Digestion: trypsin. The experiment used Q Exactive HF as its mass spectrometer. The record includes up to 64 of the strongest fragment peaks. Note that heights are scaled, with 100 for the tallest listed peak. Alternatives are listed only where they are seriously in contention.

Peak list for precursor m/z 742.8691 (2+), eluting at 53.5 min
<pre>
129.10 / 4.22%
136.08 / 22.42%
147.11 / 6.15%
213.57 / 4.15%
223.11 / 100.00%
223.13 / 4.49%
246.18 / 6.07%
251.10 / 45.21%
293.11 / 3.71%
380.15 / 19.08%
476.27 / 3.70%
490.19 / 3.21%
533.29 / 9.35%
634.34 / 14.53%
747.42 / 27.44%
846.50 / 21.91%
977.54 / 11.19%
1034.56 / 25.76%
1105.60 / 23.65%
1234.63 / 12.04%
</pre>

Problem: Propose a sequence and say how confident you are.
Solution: {"SYEAGMVLTGTEVK": 0.99}

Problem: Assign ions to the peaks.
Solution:
129.10 y1-H2O
136.08 imm(Y)
147.11 y1
223.11 a2
246.18 y2
251.10 b2
293.11 int(YE)
380.15 b3
476.27 y4
490.19 b5-H2O
533.29 y5
634.34 y6
747.42 y7
846.50 y8
977.54 y9
1034.56 y10
1105.60 y11
1234.63 y12